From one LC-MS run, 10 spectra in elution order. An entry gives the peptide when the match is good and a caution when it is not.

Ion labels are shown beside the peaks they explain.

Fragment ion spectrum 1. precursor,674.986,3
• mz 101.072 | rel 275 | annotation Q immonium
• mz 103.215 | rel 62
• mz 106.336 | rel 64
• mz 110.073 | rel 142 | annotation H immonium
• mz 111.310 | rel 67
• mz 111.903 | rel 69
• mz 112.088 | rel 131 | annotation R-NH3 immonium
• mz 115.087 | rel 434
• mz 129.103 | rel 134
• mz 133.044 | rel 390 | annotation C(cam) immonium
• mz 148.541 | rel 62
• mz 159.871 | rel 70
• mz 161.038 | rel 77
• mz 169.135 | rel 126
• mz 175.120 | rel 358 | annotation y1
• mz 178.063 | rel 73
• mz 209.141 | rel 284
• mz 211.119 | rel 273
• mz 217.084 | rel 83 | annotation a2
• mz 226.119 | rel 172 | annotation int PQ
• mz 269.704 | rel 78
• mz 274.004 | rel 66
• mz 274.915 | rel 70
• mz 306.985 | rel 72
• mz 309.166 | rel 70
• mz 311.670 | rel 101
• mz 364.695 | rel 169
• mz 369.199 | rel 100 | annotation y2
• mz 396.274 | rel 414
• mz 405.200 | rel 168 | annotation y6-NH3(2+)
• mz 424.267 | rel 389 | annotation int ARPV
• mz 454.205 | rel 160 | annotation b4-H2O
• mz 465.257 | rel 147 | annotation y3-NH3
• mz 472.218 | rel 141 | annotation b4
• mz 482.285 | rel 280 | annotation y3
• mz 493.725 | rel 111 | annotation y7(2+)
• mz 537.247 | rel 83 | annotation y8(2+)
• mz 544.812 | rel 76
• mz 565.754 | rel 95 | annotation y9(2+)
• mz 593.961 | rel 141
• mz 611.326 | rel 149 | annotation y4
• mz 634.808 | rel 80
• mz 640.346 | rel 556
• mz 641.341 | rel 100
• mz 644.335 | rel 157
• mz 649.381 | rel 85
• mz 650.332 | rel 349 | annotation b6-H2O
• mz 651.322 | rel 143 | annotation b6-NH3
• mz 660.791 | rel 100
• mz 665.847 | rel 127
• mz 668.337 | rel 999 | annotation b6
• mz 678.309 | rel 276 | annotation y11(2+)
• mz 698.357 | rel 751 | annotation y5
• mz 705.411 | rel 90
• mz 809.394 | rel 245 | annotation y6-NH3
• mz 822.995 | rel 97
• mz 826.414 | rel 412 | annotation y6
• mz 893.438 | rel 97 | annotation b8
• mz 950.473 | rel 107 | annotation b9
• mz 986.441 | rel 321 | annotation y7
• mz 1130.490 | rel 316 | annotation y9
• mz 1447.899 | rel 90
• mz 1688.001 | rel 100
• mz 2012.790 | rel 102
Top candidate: EDARPVPQGSC(cam)QSELH(cam)R
Estimated confidence: 90%
Other candidates: nothing close
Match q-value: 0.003
Neutral mass: 2021.936 Da

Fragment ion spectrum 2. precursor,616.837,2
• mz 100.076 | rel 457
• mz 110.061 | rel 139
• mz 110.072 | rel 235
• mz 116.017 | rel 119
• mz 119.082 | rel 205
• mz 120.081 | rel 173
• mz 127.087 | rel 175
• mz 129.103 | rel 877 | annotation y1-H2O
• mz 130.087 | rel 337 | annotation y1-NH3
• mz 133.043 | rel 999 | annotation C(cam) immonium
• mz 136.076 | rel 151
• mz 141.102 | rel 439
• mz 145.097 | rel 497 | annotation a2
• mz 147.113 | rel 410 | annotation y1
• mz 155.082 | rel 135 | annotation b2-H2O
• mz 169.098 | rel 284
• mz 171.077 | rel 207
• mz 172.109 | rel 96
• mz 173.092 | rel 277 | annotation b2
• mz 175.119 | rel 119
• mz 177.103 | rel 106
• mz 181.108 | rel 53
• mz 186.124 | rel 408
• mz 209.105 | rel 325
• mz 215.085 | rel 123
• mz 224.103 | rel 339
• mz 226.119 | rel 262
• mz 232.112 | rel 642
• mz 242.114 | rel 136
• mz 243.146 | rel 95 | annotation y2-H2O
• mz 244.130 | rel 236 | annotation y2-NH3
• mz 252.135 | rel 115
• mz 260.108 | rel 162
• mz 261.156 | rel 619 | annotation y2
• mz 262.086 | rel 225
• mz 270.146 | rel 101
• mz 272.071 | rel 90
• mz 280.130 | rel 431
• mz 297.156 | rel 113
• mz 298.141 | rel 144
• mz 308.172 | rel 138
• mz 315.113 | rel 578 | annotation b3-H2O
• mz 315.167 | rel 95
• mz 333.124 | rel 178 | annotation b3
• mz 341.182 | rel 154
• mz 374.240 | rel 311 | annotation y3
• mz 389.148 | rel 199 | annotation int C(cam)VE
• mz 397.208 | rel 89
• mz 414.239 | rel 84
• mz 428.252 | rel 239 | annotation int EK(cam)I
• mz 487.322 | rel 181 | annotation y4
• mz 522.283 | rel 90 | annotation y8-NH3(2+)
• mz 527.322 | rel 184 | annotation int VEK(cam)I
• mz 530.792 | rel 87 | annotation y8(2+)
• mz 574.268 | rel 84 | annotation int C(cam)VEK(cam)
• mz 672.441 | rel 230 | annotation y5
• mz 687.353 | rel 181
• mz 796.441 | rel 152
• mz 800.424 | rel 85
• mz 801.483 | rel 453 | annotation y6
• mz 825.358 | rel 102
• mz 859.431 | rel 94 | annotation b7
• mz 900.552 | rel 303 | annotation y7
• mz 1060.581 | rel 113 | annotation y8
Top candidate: ATC(cam)VEK(cam)ILNK
Estimated confidence: 75%
Other candidates: nothing close
Neutral mass: 1231.659 Da

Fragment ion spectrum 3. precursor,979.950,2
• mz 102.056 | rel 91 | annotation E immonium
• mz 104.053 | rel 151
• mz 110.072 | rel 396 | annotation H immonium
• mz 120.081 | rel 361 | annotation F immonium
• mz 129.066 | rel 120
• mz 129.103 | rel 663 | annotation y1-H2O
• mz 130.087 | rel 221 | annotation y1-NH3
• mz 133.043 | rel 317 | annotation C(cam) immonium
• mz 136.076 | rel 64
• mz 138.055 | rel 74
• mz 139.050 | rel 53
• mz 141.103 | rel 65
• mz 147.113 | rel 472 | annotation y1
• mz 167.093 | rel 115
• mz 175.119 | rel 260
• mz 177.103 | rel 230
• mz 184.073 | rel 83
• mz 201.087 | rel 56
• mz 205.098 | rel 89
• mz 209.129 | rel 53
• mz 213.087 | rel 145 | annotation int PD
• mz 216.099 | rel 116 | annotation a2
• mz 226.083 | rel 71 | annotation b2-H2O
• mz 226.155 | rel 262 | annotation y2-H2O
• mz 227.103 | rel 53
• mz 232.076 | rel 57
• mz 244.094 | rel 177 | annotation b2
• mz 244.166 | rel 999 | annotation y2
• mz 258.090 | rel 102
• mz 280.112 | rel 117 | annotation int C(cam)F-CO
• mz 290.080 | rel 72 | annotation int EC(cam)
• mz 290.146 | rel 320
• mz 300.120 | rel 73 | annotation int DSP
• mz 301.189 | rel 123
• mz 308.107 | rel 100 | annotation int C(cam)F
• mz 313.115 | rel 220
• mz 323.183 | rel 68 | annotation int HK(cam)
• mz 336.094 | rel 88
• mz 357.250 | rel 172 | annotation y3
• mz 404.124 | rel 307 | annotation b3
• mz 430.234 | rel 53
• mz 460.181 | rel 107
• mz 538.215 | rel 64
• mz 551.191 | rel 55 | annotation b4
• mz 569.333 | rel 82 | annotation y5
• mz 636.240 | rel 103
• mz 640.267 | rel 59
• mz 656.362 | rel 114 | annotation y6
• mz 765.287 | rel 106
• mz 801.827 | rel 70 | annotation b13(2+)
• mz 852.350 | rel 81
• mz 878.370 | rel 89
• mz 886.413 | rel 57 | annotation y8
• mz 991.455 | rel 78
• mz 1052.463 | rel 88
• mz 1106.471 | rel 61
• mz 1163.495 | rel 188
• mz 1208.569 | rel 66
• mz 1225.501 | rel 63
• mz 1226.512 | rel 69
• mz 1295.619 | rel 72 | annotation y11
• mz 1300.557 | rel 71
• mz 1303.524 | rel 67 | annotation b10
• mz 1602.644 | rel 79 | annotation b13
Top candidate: NEC(cam)FLSHK(cam)DDSPDLPK
Estimated confidence: 45%
Other candidates: NEC(cam)FLSH(cam)KDDSPDLPK (25%)
Neutral mass: 1957.885 Da

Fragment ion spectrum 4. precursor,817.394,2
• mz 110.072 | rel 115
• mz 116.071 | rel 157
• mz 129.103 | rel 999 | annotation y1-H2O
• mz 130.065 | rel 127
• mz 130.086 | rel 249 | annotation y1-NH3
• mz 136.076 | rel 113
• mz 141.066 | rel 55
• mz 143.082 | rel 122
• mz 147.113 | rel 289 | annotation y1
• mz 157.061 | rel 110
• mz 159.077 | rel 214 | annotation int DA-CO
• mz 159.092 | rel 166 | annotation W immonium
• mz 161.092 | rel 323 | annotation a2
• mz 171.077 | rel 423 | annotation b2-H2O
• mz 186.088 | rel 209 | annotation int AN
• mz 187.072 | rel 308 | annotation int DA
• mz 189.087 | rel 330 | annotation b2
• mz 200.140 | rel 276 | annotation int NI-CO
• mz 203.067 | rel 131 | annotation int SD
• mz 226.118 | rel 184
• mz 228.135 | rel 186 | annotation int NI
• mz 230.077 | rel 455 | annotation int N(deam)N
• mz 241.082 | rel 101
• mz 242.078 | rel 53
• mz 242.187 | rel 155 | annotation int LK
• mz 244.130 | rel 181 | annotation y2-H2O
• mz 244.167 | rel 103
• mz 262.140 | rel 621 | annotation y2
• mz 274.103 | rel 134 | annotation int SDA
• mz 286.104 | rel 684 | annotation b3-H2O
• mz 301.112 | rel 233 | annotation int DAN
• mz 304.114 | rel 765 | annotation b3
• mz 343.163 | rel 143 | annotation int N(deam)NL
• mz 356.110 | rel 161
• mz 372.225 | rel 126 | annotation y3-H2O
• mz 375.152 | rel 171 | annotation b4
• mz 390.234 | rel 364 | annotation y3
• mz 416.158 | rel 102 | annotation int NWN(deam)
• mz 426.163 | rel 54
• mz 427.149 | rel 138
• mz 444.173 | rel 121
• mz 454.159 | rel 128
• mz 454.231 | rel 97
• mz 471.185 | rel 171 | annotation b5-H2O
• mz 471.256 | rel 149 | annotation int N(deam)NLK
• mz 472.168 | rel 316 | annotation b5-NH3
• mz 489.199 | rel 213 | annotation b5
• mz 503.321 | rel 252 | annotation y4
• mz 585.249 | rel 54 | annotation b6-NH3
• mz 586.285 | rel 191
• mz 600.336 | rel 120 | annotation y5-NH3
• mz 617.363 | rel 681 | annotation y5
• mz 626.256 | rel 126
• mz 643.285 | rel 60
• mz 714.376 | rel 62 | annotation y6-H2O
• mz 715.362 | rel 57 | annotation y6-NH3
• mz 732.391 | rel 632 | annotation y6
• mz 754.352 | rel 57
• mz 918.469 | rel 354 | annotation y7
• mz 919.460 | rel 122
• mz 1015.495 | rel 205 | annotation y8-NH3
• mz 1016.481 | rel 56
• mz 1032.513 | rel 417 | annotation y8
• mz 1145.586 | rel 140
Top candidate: TSDANINWN(deam)NLKDK
Estimated confidence: 98%
Other candidates: nothing close
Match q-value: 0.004
Neutral mass: 1632.773 Da

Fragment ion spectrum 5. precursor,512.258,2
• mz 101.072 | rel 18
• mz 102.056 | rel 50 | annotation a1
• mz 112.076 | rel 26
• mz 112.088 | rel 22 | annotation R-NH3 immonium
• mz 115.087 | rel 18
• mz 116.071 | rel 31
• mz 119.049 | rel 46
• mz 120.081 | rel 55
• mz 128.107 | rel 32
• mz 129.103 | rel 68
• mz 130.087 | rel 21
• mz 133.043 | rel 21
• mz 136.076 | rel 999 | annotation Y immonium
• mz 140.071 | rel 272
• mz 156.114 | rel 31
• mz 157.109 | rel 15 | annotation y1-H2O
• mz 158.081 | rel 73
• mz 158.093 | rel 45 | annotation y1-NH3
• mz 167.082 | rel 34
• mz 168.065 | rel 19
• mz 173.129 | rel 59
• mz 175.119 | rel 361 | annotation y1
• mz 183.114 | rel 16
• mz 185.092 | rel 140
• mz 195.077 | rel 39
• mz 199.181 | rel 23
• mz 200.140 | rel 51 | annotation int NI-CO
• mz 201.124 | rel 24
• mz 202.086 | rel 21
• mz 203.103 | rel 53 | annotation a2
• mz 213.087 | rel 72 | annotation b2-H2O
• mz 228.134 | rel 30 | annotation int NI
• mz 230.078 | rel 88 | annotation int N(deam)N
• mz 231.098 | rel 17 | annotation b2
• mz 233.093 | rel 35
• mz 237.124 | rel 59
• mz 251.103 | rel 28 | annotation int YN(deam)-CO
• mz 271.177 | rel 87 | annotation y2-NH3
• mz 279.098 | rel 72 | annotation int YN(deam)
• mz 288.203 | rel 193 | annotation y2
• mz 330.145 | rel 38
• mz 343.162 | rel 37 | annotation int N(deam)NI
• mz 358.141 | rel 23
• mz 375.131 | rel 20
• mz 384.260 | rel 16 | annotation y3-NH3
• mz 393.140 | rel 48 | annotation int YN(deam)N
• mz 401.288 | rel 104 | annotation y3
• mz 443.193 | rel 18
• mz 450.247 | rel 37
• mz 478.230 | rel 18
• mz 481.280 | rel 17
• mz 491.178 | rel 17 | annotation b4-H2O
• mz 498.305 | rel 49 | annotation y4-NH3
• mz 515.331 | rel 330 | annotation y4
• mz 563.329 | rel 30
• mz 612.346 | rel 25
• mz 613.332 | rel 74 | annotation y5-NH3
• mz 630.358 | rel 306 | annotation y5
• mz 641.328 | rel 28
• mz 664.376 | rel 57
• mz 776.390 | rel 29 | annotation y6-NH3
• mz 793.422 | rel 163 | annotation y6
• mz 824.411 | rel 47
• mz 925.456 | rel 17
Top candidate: ETYN(deam)NIIR
Estimated confidence: 99%
Other candidates: nothing close
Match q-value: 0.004
Neutral mass: 1022.501 Da

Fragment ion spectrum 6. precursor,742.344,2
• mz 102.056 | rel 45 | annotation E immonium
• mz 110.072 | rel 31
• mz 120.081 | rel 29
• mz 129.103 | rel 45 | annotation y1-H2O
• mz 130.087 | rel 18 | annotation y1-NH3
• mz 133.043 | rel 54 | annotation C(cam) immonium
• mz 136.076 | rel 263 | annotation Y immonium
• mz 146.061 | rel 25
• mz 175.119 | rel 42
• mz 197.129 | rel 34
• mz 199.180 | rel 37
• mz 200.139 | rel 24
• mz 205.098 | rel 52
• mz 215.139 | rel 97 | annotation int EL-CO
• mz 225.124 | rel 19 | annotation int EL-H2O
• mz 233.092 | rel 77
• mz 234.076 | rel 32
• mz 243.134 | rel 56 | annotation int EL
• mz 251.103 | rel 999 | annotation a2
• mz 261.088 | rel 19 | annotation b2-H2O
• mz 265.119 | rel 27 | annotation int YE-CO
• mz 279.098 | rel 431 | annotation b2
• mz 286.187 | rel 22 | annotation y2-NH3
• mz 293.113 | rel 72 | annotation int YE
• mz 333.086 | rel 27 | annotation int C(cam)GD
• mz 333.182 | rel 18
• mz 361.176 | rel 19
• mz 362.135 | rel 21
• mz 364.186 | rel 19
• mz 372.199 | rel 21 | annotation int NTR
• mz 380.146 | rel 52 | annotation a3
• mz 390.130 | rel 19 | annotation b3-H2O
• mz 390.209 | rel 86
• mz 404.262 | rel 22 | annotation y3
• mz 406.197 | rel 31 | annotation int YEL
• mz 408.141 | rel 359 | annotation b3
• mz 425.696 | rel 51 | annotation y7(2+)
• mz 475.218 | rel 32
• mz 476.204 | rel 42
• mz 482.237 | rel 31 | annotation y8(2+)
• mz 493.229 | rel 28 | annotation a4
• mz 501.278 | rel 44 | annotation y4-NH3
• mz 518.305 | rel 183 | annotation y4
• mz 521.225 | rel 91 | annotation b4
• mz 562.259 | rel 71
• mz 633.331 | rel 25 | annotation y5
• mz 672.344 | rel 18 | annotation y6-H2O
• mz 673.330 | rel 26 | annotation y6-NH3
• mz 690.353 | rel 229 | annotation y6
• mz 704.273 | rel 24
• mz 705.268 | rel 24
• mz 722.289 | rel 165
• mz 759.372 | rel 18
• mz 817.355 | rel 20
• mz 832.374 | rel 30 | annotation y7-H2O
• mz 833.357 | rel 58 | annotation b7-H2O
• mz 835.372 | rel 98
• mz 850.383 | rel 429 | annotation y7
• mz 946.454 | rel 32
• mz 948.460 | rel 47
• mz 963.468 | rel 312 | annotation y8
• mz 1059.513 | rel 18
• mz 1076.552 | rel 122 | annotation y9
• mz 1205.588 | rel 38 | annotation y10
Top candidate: N(deam)YELLC(cam)GDNTRK
Estimated confidence: 99%
Other candidates: nothing close
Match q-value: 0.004
Neutral mass: 1482.673 Da

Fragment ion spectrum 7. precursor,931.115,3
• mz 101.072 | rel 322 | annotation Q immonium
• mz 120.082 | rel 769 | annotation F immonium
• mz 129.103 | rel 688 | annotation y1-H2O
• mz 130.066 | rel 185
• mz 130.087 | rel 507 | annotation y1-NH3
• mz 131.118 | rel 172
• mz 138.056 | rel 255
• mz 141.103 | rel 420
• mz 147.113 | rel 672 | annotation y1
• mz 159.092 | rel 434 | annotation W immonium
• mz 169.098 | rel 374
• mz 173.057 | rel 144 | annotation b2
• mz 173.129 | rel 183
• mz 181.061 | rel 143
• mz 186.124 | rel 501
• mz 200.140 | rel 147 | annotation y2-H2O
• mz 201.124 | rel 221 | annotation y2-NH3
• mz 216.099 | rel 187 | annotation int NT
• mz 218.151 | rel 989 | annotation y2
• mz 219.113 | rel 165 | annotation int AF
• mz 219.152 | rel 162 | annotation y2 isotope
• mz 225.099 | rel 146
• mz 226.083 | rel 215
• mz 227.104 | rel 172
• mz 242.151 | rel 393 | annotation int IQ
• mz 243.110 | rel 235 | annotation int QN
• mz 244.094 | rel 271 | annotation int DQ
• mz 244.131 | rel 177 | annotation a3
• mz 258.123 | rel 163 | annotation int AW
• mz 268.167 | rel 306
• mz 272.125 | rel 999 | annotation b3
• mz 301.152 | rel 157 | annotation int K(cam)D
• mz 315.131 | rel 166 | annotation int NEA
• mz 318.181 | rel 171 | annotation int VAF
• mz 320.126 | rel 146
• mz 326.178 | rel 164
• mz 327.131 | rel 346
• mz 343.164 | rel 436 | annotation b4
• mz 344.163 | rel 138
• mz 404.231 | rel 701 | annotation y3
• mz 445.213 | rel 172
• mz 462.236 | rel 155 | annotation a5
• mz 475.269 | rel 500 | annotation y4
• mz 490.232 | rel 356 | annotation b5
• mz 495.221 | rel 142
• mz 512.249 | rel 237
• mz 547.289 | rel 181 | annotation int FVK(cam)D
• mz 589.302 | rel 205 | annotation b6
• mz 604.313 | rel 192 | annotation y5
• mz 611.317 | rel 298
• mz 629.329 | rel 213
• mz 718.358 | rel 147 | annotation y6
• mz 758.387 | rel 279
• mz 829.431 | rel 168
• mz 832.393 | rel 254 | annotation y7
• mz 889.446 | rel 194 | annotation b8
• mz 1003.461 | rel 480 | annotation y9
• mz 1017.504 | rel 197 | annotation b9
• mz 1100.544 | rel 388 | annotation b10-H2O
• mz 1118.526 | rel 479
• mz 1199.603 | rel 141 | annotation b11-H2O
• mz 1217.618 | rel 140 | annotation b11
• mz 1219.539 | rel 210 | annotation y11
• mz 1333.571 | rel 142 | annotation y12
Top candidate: GDVAFVK(cam)DQTVIQNTDGNNNEAWAK
Estimated confidence: 70%
Other candidates: nothing close
Neutral mass: 2790.323 Da

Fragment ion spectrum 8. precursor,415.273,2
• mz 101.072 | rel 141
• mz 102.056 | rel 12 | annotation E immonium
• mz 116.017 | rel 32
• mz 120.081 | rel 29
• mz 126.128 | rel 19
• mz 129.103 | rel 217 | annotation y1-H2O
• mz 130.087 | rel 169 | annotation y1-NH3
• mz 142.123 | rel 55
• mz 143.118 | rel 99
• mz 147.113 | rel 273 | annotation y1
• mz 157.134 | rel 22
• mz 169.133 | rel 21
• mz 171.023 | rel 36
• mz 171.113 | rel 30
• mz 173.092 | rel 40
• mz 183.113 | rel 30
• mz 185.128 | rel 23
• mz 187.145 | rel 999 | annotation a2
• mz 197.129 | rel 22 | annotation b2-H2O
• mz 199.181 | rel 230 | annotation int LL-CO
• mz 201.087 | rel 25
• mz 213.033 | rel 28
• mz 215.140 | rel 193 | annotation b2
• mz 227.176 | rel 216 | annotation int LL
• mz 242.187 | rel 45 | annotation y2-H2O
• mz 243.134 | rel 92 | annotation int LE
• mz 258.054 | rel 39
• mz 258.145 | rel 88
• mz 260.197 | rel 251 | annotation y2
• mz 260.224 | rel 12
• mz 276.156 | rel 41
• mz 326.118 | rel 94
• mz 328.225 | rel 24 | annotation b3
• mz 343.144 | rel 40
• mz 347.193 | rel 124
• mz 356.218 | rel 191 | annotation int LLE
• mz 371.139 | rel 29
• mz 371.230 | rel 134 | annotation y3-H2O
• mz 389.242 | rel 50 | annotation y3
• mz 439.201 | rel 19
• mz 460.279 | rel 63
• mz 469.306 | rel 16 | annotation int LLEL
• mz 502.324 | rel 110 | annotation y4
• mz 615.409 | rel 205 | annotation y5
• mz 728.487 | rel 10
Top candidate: ITLLELK
Estimated confidence: 80%
Other candidates: nothing close
Neutral mass: 828.531 Da

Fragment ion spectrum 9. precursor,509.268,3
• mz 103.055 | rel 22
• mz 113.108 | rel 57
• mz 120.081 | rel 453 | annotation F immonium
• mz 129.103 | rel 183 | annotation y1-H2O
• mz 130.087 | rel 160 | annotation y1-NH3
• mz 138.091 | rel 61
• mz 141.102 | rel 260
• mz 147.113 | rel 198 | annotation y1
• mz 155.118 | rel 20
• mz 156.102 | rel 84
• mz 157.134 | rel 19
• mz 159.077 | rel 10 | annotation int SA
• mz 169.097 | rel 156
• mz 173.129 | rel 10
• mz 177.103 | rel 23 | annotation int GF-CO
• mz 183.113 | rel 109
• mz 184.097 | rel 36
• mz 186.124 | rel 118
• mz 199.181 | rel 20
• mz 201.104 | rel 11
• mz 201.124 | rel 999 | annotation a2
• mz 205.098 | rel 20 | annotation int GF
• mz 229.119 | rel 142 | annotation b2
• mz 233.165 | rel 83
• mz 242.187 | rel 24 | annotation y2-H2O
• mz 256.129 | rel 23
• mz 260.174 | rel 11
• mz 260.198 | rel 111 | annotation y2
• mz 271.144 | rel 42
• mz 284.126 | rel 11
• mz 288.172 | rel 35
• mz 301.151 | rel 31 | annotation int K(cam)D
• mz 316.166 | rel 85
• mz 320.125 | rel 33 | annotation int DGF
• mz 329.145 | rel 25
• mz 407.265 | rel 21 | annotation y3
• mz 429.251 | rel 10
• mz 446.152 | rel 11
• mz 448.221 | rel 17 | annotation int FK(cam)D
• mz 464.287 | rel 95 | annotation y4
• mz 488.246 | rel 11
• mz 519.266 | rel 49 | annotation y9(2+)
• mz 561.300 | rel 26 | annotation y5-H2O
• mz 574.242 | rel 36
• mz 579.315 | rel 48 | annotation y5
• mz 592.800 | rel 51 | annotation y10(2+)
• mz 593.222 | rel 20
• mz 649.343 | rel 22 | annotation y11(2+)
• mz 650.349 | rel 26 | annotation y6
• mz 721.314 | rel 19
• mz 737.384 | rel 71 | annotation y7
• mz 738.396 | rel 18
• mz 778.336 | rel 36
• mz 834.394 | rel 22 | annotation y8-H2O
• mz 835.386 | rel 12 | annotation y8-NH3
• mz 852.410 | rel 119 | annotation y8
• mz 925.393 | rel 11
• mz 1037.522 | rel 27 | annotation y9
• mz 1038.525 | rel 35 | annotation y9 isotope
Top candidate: DLLFK(cam)DSADGFLK
Estimated confidence: 90%
Other candidates: nothing close
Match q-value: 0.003
Neutral mass: 1524.782 Da

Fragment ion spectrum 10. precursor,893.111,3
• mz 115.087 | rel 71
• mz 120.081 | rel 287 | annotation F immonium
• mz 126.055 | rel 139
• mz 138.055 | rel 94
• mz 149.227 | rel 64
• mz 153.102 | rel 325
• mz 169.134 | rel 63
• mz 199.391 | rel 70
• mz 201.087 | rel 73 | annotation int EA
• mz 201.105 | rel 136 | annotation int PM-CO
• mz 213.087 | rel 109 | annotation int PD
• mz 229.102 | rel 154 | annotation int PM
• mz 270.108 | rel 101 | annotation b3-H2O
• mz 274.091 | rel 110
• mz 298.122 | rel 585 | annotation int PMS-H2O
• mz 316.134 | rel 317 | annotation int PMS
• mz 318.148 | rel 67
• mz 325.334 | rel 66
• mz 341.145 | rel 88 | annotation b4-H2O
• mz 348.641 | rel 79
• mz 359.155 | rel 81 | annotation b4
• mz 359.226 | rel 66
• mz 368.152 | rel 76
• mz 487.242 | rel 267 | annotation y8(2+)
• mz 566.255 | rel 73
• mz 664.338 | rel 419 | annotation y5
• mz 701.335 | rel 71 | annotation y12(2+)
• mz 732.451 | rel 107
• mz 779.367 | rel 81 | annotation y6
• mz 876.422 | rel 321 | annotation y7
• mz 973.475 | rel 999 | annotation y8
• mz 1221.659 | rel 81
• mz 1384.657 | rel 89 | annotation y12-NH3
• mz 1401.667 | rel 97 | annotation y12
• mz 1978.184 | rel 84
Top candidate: GTEAVGSTFLEAIPMSLPPDVEFNR
Estimated confidence: 90%
Other candidates: nothing close
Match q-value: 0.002
Neutral mass: 2676.311 Da

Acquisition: Organism(s): Homo sapiens. Enzyme: trypsin. The instrument was Q Exactive, and the fragmentation method was HCD.